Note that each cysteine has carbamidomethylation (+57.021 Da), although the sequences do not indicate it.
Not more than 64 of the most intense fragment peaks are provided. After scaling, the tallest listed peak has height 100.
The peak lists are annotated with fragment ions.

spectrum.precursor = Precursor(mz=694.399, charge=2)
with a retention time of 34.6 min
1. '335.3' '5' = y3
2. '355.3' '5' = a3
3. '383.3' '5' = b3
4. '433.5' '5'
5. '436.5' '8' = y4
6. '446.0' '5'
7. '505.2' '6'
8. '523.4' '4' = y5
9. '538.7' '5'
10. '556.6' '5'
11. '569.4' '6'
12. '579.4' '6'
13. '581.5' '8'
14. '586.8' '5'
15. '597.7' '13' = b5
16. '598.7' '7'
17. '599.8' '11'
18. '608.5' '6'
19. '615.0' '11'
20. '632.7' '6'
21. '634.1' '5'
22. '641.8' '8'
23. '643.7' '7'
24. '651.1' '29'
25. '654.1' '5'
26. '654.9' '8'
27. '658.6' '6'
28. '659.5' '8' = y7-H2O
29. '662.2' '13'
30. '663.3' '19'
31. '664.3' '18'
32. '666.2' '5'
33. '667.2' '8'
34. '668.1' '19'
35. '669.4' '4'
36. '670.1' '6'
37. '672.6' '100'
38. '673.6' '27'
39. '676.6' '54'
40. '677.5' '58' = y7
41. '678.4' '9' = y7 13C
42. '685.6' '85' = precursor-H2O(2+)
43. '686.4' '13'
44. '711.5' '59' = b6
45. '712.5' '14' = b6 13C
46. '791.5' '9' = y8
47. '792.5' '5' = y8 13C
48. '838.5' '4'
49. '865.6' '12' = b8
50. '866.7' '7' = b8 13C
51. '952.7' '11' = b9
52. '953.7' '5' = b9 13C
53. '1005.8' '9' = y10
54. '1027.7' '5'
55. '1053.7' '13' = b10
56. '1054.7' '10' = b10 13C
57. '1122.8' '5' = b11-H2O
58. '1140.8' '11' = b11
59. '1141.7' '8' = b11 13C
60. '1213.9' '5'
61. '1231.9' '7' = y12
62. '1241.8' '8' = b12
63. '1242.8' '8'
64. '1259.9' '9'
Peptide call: RILTINPGSTSTK, probability 99%
PTMs: none | Elemental formula: C59H106N18O20 | Monoisotopic mass: 1386.7831 Da | Bond coverage: 9 of 12 | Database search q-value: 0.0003 | Source protein: Probable butyrate kinase (buk, P54532) | Residues: 9-21

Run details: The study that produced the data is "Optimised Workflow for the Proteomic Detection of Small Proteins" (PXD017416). The sample was obtained from Bacillus subtilis subsp. subtilis str. 168. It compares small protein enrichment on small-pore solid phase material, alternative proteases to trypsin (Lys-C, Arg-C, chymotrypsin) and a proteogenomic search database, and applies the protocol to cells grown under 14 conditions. Sample conditions: strain: 168 trp+; material: cells; extract: Lys-C digest; method: LTQ Orbitrap Elite, CID. Protease: trypsin. Ion dissociation was performed by CID. The fragment scans are low resolution (about ±0.5 m/z).